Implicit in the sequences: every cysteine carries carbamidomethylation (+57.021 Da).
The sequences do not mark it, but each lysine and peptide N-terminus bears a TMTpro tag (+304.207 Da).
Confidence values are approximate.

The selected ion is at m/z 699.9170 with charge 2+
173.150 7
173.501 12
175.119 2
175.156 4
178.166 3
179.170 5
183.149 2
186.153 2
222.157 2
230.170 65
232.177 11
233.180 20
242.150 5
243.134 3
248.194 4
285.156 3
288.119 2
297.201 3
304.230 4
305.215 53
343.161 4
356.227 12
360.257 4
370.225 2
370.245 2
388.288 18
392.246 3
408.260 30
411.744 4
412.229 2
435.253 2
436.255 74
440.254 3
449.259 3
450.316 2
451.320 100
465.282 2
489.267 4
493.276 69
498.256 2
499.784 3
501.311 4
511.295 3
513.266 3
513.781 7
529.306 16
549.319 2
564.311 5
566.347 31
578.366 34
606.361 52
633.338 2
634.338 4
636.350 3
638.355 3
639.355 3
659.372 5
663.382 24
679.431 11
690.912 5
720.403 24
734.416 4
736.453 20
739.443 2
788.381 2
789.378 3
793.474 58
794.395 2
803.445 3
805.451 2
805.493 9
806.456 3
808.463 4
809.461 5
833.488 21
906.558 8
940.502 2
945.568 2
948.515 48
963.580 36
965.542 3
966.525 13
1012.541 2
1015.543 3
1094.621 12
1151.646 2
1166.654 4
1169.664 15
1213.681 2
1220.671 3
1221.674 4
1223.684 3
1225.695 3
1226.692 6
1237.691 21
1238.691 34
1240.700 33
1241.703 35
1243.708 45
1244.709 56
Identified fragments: 285.16 GIGG internal, 305.22 intact tag, 343.16 GGLD internal, 408.26 a1+, 436.26 b1+, 451.32 y1+, 465.28 a2+, 493.28 b2+, 549.32 y2-NH3+, 566.35 y2+, 578.37 a3+, 606.36 b3+, 663.38 b4+, 679.43 y3+, 690.91 prec-H2O++, 720.40 b5+, 736.45 y4+, 793.47 y5+, 805.49 a6+, 833.49 b6+, 906.56 y6+, 945.57 y7-H2O+, 948.52 b7+, 963.58 y7+
Proposed peptides:
- MGIGGLDK (99%)
PTMs: only the fixed ones
Backbone bonds with an ion: 7 of 7
Source protein: Vesicle-fusing ATPase (Nsf, Q9QUL6)
Residues: 218-225
Taxon: Rattus norvegicus
Residues the ladder does not order: none

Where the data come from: The sample material stems from Rattus norvegicus. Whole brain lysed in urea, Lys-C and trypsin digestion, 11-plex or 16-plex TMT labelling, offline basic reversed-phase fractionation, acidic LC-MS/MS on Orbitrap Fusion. Sample details: material: whole brain. Protease used: trypsin. The measurements used Orbitrap Fusion as the mass spectrometer and HCD for fragmentation.